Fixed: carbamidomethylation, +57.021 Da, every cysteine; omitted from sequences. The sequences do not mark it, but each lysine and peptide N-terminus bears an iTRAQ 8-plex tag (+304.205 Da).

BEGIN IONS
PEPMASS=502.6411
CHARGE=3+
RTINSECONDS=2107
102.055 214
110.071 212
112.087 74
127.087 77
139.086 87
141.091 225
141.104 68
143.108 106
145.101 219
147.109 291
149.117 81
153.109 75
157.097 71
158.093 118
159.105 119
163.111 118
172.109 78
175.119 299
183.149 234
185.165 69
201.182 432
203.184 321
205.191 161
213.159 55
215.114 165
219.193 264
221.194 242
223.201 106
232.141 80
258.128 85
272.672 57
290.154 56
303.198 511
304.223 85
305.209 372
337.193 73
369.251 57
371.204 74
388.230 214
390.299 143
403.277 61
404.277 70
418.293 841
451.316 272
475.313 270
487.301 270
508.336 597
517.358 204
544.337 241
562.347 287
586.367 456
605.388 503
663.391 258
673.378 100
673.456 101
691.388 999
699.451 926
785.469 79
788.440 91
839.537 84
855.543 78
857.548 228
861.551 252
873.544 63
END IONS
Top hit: IGSEPLPGK (secure, 99%)
Modified residues: only the fixed ones | Molecular formula: C54[13C]14H116N16[15N]2O19 | Share of listed intensity explained: 42% | Bond coverage: 8 of 8 | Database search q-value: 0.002 | Stretches of unproven order: none
What each peak is:
691.388 → b4
418.293 → b1
508.336 → y2
303.198 → y3²⁺
605.388 → y3
305.209 → whole tag
562.347 → b3
451.316 → y1
475.313 → b2
663.391 → a4
544.337 → b3-H2O
102.055 → imm(E)
390.299 → a1
673.378 → b4-H2O
788.440 → b5

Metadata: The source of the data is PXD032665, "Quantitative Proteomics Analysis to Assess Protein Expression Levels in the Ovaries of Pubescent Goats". The sample under study is from Capra hircus. Sample conditions: strain: Anhui white goat; material: ovary; itraq mix: prepubertal and pubertal ovaries. Proteins were proteolysed with trypsin. Instrument | Q Exactive HF.